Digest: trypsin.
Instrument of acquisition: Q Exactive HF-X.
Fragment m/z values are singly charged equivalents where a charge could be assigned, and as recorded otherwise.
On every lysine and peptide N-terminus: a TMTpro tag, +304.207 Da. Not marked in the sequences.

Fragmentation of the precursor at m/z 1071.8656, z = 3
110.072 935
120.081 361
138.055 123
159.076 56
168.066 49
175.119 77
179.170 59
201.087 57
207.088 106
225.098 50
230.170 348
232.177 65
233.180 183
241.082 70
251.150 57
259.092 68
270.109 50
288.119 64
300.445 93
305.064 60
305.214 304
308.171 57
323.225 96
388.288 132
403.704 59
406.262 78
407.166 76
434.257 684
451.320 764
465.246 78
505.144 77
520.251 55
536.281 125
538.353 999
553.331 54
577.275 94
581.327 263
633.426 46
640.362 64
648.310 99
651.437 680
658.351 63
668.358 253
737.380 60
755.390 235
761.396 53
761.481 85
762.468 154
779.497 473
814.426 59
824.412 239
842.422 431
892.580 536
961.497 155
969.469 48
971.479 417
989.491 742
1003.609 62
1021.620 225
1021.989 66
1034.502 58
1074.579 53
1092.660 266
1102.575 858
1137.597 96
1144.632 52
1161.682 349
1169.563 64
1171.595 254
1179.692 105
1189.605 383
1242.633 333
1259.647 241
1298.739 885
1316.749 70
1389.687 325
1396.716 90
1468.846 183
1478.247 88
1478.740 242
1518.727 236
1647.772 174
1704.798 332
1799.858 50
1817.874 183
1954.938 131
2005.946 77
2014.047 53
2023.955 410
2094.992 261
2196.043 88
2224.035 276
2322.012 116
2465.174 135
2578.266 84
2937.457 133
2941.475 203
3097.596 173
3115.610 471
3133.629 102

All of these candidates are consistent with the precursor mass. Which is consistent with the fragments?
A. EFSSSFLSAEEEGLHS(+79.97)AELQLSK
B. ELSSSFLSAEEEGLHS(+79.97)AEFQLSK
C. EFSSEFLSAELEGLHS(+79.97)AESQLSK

The answer is EFSSSFLSAEEEGLHS(+79.97)AELQLSK, option A. b and y ions that find a matching peak: 24 for A, 5 for B and 8 for C.

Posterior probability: 0.99
Explained peaks: 538.353 y2 | 110.072 H immonium | 1298.739 y9-H3PO4 | 1102.575 b7 | 451.320 y1 | 989.491 b6 | 434.257 b1 | 651.437 y3 | 892.580 y5 | 779.497 y4 | 842.422 b5 | 971.479 b6-H2O | 2023.955 b16-H3PO4 | 1189.605 b8 | 120.081 F immonium | 1161.682 y8-H3PO4 | 1242.633 b9-H2O | 1704.798 b13 | 1389.687 b10 | 305.214 tag ion | 2224.035 b18-H3PO4 | 1092.660 y7 | 581.327 b2 | 2094.992 b17-H3PO4 | 1171.595 b8-H2O | 668.358 b3 | 1259.647 y8 | 824.412 b5-H2O | 1518.727 b11 | 755.390 b4 | 1021.620 y6 | 1817.874 b14 | 1468.846 y11-H3PO4 | 1647.772 b12 | 961.497 a6 | 762.468 y4-NH3 | 2465.174 b20-H3PO4 | 1954.938 b15 | 2322.012 b18 | 1137.597 y18-H3PO4++ | 1396.716 y9 | 761.481 y4-H2O | 2578.266 b21-H3PO4 | 406.262 a1 | 505.144 int HS(+79.97)AE | 241.082 int EE-H2O | 259.092 int EE | 640.362 a3 | 288.119 int SAE | 1003.609 y6-H2O | 737.380 b4-H2O | 305.064 int HS(+79.97) | 814.426 a5 | 201.087 int AE | 308.171 int GLH | 251.150 int LH | 159.076 int SA | 553.331 a2 | 1074.579 a7 | 2014.047 y16-H3PO4 | 270.109 int SAE-H2O | 1799.858 b14-H2O | 633.426 y3-H2O